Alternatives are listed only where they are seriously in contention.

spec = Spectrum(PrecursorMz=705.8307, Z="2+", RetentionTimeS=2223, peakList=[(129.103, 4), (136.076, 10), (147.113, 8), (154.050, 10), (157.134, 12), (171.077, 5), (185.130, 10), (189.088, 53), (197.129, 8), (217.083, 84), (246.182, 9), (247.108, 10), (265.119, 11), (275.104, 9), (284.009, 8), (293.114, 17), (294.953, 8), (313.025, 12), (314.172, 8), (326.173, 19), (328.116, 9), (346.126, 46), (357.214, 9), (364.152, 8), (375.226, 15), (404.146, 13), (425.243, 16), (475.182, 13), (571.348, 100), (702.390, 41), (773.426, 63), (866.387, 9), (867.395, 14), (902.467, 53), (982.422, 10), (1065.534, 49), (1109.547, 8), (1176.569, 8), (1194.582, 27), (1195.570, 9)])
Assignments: 147.113 [y1], 246.182 [y2], 375.226 [y3], 571.348 [y5], 702.390 [y6], 773.426 [y7], 902.467 [y8], 1065.534 [y9], 1194.582 [y10], 217.083 [b2], 346.126 [b3], 129.103 [y1-H2O], 357.214 [y3-H2O], 1176.569 [y10-H2O], 328.116 [b3-H2O], 189.088 [a2], 197.129 [PV internal], 265.119 [EY-CO internal], 275.104 [EY-H2O internal], 293.114 [EY internal], 326.173 [PVE internal], 364.152 [YEA internal], 425.243 [PVEV internal], 136.076 [imm. Y]
First choice: SEEYEAMPVEVK
Certainty: 99%
Mods: none
Elemental formula: C61H95N13O23S
Precursor mass error: +6.0 ppm
Source protein: Acylglycerol kinase, mitochondrial (AGK, Q53H12)
Taxon: Homo sapiens

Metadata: The sample is from Homo sapiens. Fragmentation used: HCD.